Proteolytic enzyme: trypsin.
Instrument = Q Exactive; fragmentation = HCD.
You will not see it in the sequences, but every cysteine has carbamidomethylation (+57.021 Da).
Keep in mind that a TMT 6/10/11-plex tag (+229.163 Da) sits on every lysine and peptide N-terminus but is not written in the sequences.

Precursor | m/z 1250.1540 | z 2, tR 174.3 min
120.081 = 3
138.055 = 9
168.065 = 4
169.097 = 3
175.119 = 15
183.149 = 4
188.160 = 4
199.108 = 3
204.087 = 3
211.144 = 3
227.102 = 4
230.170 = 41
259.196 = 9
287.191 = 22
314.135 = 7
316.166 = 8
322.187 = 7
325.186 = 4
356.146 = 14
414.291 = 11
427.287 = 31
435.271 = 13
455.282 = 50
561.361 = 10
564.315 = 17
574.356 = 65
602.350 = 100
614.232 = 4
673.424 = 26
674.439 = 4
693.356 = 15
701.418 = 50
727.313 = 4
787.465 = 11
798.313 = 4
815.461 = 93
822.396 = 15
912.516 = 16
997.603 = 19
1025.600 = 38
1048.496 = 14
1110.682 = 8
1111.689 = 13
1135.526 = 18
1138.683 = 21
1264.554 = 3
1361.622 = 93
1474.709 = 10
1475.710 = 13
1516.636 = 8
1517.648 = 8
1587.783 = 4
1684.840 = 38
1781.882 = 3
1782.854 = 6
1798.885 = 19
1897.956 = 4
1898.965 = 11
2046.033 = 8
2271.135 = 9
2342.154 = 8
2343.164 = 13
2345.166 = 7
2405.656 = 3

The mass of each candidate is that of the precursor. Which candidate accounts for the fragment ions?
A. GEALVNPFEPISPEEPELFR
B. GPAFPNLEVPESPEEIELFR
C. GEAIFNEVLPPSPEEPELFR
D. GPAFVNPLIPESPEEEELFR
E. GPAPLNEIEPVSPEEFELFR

Candidate D: GPAFVNPLIPESPEEEELFR. Matched b and y ion counts: 5 for A, 8 for B, 5 for C, 22 for D and 6 for E.

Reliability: high
Assignments: 175.119 y1 | 322.187 y2 | 435.271 y3 | 564.315 y4 | 693.356 y5 | 822.396 y6 | 1048.496 y8 | 1135.526 y9 | 1361.622 y11 | 1474.709 y12 | 1587.783 y13 | 1684.840 y14 | 1798.885 y15 | 1897.956 y16 | 287.191 b1 | 455.282 b3 | 602.350 b4 | 701.418 b5 | 815.461 b6 | 912.516 b7 | 1025.600 b8 | 1138.683 b9 | 259.196 a1 | 427.287 a3 | 574.356 a4 | 673.424 a5 | 787.465 a6 | 997.603 a8 | 1110.682 a9 | 169.097 internal PA | 183.149 internal PL-CO | 199.108 internal PE-CO | 211.144 internal PL | 227.102 internal PE | 314.135 internal PES | 316.166 internal PAF | 325.186 internal NPL | 356.146 internal PEE | 614.232 internal PEEEE | 727.313 internal PEEEEL | 120.081 imm. F | 230.170 intact tag | 1475.710 y12 M+1